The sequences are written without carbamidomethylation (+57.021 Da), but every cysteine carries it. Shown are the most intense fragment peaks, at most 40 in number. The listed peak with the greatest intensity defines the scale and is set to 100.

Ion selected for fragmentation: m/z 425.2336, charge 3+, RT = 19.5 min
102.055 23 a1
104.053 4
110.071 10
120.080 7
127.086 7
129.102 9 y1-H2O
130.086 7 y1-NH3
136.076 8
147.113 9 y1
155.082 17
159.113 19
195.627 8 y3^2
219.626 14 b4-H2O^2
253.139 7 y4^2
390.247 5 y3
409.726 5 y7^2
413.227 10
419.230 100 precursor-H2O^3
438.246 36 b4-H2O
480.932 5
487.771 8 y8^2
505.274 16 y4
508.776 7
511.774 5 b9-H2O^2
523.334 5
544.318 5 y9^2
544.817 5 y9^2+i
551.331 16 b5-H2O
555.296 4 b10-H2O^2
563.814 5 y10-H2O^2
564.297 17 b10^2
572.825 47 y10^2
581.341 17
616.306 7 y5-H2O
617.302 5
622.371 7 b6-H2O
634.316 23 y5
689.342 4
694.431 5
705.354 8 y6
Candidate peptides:
  EGLRLAEDRSK	99%
Molecular formula: C52H92N18O19
Mass error: +0.3 ppm
Intensity explained: 75%
Backbone bonds with an ion: 9 of 10
Neutral mass: 1272.679 Da
Stretches of unproven order: R9-S10

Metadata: Biological source: Homo sapiens. Proteolysis: trypsin. The method of fragmentation was HCD.